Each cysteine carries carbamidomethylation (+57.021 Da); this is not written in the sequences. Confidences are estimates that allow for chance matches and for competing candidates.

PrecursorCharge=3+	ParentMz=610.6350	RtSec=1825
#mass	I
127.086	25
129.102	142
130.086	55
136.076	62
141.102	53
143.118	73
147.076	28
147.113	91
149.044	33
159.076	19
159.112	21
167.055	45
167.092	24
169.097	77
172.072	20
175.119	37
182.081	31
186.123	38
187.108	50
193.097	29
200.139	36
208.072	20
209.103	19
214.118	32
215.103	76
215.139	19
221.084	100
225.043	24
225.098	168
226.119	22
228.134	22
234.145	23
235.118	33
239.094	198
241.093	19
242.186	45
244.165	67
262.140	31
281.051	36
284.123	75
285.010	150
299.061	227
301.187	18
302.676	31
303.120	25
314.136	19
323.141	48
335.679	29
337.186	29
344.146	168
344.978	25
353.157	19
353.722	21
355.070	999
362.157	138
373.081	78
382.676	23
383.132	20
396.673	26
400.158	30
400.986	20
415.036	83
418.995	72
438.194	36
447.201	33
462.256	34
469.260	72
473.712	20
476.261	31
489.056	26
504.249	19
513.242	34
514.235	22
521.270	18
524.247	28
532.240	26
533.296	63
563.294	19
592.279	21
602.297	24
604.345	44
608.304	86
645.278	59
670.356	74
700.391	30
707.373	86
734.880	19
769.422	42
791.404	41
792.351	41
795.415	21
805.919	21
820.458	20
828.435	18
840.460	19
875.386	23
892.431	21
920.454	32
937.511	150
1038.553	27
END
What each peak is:
129.102,y1-18
130.086,y1-17
147.113,y1
225.098,b2
262.140,y2
284.123,int. PAD
314.136,b6-18(2+)
323.141,b6(2+)
335.679,y6(2+)
344.146,b3-18
362.157,b3
396.673,b7(2+)
438.194,b8-18(2+)
447.201,b8(2+)
462.256,y4
469.260,y9(2+)
476.261,int. PAVHA
532.240,int. PADFT
533.296,y5
563.294,int. PAVHAS
645.278,b6
670.356,y6
734.880,y14(2+)
769.422,y7
792.351,b7
840.460,y8
875.386,b8-18
937.511,y9
1038.553,y10
Possible sequences: {"SHHPADFTPAVHASLDK": "secure"}
Modified residues: none | Elemental formula: C81H120N24O25 | Calculated mass: 1828.8856 Da | Precursor error: -1.4 ppm | Share of listed intensity explained: 31% | Cleavages seen: 12 of 16 | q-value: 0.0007 | Cleavage: one end was not made by the enzyme | Residues whose order the peaks leave open: S1-H2, P4-D6, S14-L15

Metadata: Experimental condition: material: lung. The proteins underwent trypsin digestion. Fragmentation was carried out by HCD.